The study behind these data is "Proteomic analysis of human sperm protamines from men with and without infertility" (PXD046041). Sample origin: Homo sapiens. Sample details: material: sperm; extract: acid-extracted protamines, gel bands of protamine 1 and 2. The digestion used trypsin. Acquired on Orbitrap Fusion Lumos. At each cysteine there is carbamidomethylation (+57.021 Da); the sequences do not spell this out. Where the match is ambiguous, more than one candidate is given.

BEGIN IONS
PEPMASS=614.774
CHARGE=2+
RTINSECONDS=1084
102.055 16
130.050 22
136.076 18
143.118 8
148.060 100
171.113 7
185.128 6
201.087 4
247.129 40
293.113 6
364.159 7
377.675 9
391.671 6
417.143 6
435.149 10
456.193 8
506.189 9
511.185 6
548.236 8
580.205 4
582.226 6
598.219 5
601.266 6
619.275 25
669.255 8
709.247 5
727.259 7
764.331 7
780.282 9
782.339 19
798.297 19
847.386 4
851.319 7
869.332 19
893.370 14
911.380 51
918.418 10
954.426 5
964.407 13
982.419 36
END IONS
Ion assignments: immonium E = 102.055, y1-H2O = 130.050, immonium Y = 136.076, int AV-CO = 143.118, y1 = 148.060, int AV = 171.113, b2 = 185.128, int EA = 201.087, y2 = 247.129, int YE = 293.113, int EM(ox)AY = 511.185, b5 = 548.236, b6-H2O = 601.266, b6 = 619.275, b7-H2O = 764.331, b7 = 782.339, b8-CH4SO = 847.386, b8-H2O = 893.370, b8 = 911.380, b9-CH4SO = 918.418, a9 = 954.426, b9-H2O = 964.407, b9 = 982.419
Candidate: IASEM(ox)AYEAVE
Certainty: 99%
Runners-up: -
Calculated mass: 1227.5329 Da
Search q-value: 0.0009
Source protein: A-kinase anchor protein 4 (AKAP4, Q5JQC9)
Termini: one end was not made by the enzyme